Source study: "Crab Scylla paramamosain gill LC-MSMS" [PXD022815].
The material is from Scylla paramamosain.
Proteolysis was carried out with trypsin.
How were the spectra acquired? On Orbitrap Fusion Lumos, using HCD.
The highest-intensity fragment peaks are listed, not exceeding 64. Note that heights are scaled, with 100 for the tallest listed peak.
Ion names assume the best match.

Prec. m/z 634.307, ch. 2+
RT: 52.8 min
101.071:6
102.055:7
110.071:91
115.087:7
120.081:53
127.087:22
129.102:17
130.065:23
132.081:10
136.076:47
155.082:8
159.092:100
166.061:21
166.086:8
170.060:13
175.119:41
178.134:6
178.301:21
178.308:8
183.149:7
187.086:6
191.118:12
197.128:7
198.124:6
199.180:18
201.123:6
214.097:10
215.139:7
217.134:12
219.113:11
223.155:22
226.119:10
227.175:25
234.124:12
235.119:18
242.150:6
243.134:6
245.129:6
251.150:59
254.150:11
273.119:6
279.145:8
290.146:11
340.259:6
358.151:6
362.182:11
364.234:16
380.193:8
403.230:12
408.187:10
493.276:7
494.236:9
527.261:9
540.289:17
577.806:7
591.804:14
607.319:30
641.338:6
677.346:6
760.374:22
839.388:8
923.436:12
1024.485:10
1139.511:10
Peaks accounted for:
- y(1) +R, 175.119
- y(2) +D, 290.146
- y(3) +I, 403.230
- y(4) +H, 540.289
- y(6) +GY, 760.374
- y(7) +Y, 923.436
- y(8) +T, 1024.485
- y(9) +D, 1139.511
- y(2)-NH3, 273.119
- b(2)-H2O, 226.119
- internal GYH, 358.151
- immonium H, 110.071
- immonium Y, 136.076
Proposed sequence: KDTYGYHIDR
Confidence in the match: almost certain, 99%
Calculated monoisotopic mass: 1266.5993 Da; Explained intensity: 28%; Backbone bonds with an ion: 8 of 9; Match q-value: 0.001; Cleavage: one end was not made by the enzyme